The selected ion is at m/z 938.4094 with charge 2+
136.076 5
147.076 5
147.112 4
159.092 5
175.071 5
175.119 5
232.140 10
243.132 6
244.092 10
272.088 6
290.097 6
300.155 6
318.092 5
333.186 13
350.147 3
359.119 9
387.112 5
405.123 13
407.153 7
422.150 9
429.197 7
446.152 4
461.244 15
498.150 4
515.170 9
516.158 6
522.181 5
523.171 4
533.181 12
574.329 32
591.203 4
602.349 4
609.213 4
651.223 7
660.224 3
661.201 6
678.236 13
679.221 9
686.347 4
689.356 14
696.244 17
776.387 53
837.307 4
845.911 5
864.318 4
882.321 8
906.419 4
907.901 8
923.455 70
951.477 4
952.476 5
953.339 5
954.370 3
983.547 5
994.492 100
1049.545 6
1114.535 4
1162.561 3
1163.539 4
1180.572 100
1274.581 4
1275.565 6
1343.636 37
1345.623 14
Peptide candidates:
#1 SSDDQYWAFSDIQTGR [0.99]
PTMs: none
Elemental formula: C81H114N22O30
Calculated monoisotopic mass: 1874.8071 Da
Explained intensity: 81%
Cleavages seen: 14 of 15
Protein: Pre-mRNA-processing factor 19 (PRPF19, Q9UMS4)
Protein's organism: Homo sapiens
Residues the ladder does not order: none
Fragment matches:
- imm. Y, 136.076
- a2, 147.076
- imm. W, 159.092
- b2, 175.071
- y1, 175.119
- y2, 232.140
- internal DQ, 244.092
- b3-18, 272.088
- b3, 290.097
- internal SDD, 318.092
- y3, 333.186
- internal YW, 350.147
- internal DDQ, 359.119
- b4-18, 387.112
- b4, 405.123
- internal DQY, 407.153
- internal SDDQ, 446.152
- y4, 461.244
- b5-18, 515.170
- b5-17, 516.158
- internal DDQY, 522.181
- b5, 533.181
- y5, 574.329
- b6-18, 678.236
- b6-17, 679.221
- y6, 689.356
- b6, 696.244
- y7, 776.387
- b7-18, 864.318
- b7, 882.321
- y8, 923.455
- y9, 994.492
- y10-18, 1162.561
- y10-17, 1163.539
- y10, 1180.572
- y11, 1343.636

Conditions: Derived from Homo sapiens. Sample conditions: strain: K562; treatment: none (nuclear proteome); extract: nuclear extract, FASP digest; method: label-free, SAX fractionation; fraction: SAX pH 3. For these spectra the fragmentation method was HCD.